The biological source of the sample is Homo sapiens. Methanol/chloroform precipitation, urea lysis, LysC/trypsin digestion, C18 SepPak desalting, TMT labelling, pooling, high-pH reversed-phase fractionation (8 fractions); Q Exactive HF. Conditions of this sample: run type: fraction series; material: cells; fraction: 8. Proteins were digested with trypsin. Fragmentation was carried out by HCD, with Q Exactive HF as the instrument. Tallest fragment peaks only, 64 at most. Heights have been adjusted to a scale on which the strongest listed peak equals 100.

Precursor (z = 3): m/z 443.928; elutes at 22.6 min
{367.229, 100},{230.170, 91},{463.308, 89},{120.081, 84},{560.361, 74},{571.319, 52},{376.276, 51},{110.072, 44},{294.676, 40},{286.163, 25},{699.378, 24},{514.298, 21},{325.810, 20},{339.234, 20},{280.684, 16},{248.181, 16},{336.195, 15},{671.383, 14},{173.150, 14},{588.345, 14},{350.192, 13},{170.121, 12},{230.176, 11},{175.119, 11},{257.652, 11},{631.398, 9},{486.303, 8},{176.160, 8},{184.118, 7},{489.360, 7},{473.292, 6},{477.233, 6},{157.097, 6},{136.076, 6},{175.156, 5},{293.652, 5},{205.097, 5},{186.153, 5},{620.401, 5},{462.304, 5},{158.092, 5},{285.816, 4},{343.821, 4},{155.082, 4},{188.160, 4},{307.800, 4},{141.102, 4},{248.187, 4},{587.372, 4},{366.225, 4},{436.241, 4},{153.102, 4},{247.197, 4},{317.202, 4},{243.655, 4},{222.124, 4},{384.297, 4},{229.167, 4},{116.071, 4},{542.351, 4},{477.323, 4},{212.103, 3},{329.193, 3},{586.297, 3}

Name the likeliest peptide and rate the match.
  [TMT6plex]-HFGQAPSK[TMT6plex] (confidence 99%)

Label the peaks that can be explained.
367.229 -> b1 | 230.170 -> whole tag | 463.308 -> y2 | 120.081 -> immonium F | 560.361 -> y3 | 571.319 -> b3 | 376.276 -> y1 | 110.072 -> immonium H | 286.163 -> b3(2+) | 699.378 -> b4 | 514.298 -> b2 | 339.234 -> a1 | 280.684 -> y3(2+) | 671.383 -> a4 | 350.192 -> b4(2+) | 257.652 -> b2(2+) | 631.398 -> y4 | 486.303 -> a2 | 184.118 -> b1(2+) | 205.097 -> FG internal | 542.351 -> y3-H2O

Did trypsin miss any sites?
Missed sites: 0.

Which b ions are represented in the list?
b1, b2, b3 and b4.